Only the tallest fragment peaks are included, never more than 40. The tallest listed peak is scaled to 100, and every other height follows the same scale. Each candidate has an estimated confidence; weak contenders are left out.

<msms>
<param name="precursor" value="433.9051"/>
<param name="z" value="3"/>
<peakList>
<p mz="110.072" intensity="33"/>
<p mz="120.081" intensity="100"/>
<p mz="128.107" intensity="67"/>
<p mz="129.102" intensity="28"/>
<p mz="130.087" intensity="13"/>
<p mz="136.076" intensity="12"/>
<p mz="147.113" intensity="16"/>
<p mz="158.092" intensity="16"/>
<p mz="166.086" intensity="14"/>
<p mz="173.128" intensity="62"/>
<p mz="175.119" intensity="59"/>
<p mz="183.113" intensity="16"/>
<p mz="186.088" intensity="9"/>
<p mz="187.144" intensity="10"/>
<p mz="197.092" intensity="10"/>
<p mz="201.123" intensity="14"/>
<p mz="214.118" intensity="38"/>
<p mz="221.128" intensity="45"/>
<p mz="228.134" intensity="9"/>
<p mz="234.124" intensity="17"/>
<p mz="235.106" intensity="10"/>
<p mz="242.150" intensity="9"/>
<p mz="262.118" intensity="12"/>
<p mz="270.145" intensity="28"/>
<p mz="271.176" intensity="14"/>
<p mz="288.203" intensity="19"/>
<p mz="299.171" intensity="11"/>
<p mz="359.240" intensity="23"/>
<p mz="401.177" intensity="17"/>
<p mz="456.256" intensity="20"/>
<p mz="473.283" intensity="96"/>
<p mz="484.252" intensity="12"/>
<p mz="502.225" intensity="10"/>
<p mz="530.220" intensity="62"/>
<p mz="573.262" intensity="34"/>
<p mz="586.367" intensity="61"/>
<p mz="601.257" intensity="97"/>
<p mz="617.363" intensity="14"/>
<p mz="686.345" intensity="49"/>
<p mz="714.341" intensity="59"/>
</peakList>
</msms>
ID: RDEQ(deam)ALLNALR [99%]
Mods: deamidation on Q4
Elemental formula: C54H94N18O19
Intensity explained: 53%
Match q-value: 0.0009
Source protein: Uncharacterized protein LOC118276642 (LOC118276642, A0A9R0DYB3)
Residues whose order the peaks leave open: R1-E3
Matched peaks: {"y1 +R": 175.119, "y2 +L": 288.203, "y3 +A": 359.240, "y4 +N": 473.283, "y5 +L": 586.367, "b3 +RDE": 401.177, "b4 +Q(deam)": 530.220, "b5 +A": 601.257, "b6 +L": 714.341, "y1-NH3": 158.092, "y2-NH3": 271.176, "y4-NH3": 456.256, "a4": 502.225, "a5": 573.262, "a6": 686.345, "internal NA": 186.088, "internal LN": 228.134, "internal LNA": 299.171}

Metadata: Species listed for the study: Spodoptera frugiperda and Trichoplusia ni. Conditions of this sample: strain: Sf21; material: cells; extract: tryptic peptides, high pH reversed-phase prefractionated; method: MaxQuant Andromeda peak list, HCD FTMS. Digestion protease: trypsin. Fragments with a clear isotope pattern were recalculated as singly charged ions.